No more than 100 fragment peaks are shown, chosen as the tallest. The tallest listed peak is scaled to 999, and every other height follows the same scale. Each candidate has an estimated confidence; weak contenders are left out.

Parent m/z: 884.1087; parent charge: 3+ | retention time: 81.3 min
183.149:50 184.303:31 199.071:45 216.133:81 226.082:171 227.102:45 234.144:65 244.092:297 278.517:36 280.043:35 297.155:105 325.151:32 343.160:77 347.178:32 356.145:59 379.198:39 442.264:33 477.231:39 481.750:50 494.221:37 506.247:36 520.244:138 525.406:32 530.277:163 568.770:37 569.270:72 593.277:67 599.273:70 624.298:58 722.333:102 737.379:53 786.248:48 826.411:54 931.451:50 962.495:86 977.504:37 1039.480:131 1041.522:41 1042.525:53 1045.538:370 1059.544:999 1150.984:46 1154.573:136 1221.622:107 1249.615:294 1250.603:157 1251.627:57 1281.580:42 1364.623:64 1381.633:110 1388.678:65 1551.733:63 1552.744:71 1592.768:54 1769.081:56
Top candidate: ENVPEESRPATGNPLPPQIFNESK (prob. 90%)
Modified residues: none; Elemental formula: C115H180N32O40; Theoretical neutral mass: 2649.3035 Da; Explained intensity: 50%; Bonds covered: 10 of 23; Organism: Sparus aurata
Fragment ions:
216.133	y2-18
226.082	b2-18
227.102	int PE
234.144	y2
244.092	b2
325.151	b3-18
343.160	b3
356.145	int PEE
477.231	y4
481.750	y8^2
530.277	y9^2
599.273	int PEESR
624.298	y5
737.379	y6
962.495	y8
1041.522	y19^2
1042.525	y9-17
1059.544	y9
1154.573	y21^2
1381.633	b13

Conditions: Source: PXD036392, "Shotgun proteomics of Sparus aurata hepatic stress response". The analysed material came from Sparus aurata. Sample conditions: material: liver; trial: overcrowding; time: 54 days. Peptides were generated by digestion with trypsin. The instrument was Q Exactive.